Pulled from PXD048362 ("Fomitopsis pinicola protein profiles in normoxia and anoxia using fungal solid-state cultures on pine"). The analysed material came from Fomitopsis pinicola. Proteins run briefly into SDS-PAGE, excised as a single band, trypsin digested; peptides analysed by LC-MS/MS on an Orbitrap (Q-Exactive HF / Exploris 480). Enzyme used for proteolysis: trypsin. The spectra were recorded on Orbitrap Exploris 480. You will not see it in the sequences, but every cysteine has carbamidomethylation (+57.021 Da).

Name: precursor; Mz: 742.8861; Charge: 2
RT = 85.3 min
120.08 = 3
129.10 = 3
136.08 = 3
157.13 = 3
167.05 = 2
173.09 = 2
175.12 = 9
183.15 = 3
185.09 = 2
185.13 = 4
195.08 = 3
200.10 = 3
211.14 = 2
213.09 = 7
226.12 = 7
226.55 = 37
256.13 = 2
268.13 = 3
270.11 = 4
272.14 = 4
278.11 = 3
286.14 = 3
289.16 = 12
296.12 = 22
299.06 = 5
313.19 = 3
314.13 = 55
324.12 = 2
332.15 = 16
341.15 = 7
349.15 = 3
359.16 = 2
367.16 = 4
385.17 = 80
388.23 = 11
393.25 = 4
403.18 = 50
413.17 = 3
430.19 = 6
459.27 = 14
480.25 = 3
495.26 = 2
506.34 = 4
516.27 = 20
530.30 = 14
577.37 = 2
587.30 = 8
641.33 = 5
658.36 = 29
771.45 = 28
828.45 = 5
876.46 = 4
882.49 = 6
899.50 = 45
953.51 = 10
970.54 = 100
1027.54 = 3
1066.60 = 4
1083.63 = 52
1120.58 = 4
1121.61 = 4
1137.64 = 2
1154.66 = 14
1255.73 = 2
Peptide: LPPVVLAYSDPQDA (60%)
Neutral mass: 1483.758 Da
Peak identities:
430.19: y4
211.14: b2
506.34: b5
413.17: y4-17
183.15: a2
136.08: Imm-Y